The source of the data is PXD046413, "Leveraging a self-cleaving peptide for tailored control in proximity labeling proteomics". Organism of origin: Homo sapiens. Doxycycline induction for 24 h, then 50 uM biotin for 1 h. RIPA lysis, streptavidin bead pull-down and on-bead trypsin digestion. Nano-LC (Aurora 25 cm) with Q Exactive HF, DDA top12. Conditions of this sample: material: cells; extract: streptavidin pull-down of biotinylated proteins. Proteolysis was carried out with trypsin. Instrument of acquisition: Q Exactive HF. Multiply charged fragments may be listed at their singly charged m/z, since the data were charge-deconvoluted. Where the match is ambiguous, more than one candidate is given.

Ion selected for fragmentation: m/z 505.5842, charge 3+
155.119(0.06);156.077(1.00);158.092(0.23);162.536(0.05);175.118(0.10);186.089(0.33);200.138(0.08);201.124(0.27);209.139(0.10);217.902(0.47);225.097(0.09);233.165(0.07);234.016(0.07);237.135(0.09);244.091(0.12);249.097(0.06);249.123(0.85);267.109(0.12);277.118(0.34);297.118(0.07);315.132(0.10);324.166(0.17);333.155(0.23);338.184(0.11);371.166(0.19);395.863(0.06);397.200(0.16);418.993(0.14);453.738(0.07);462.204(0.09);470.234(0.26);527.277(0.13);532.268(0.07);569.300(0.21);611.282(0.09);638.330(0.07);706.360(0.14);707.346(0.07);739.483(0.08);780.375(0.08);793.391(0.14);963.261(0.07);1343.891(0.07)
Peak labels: 156.077: y1 | 371.166: y3 | 186.089: y3^2 | 470.234: y4 | 569.300: y5 | 706.360: y6 | 793.391: y7 | 397.200: y7^2 | 453.738: y8^2 | 527.277: y9^2 | 277.118: b2 | 267.109: y2-17 | 249.123: a2 | 201.124: int LS | 209.139: int HV-28 | 225.097: int SH | 237.135: int HV | 244.091: int EN | 297.118: int ENA-18 | 315.132: int ENA | 324.166: int SHV | 333.155: int NAF | 338.184: int LSH
Assignment: FENAFLSHVVSQH [99%]
PTMs: none; Molecular formula: C69H99N19O20; Calculated monoisotopic mass: 1513.7314 Da; Error: -0.4 ppm; Matched intensity: 72%; Cleavages seen: 9 of 12; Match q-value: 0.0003; Taxon: Homo sapiens; Cleavage: one end was not made by the enzyme; Order not shown by the fragments: F1-E2, N3-A4, S11-Q12